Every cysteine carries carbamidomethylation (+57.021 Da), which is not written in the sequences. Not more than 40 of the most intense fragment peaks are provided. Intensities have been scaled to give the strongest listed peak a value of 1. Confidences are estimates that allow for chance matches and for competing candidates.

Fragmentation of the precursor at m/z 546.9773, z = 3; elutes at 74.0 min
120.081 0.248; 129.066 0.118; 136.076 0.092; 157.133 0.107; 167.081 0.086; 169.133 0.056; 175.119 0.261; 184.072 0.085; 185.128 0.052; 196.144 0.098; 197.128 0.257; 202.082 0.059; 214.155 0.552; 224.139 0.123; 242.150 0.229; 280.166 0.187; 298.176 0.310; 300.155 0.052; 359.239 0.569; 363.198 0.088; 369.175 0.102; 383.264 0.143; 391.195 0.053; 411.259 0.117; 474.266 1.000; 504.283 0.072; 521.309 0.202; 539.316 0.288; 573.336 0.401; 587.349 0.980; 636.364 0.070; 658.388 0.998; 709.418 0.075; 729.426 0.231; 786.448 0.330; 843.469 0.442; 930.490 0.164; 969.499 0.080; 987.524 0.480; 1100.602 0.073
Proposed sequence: QIPSLIGSGGAALDALR - 99%
Chemical formula: C71H123N21O23
Monoisotopic mass: 1637.9101 Da
Explained intensity: 82%
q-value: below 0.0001
Measured neutral mass: 1637.910 Da
Matched peaks: 129.066 internal GA; 157.133 internal AL-CO; 175.119 y1; 184.072 internal GSG-H2O; 185.128 internal AL; 202.082 internal GSG; 214.155 a2; 224.139 b2-H2O; 242.150 b2; 280.166 internal IPS-H2O; 298.176 internal IPS; 300.155 internal ALD; 359.239 y3; 411.259 internal IPSL; 474.266 y4; 521.309 b5-H2O; 539.316 b5; 587.349 y5; 658.388 y6; 709.418 b7; 729.426 y7; 786.448 y8; 843.469 y9; 930.490 y10; 969.499 y11-H2O; 987.524 y11; 1100.602 y12

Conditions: Species sampled: Sordaria macrospora. Conditions of this sample: strain: R19027 (wild type); genotype: wild type; genome: PRJNA391581; material: mycelium; time: 7 days; medium: BMM liquid medium; method: trypsin digestion, pH 8. Peptides were produced with trypsin as the protease.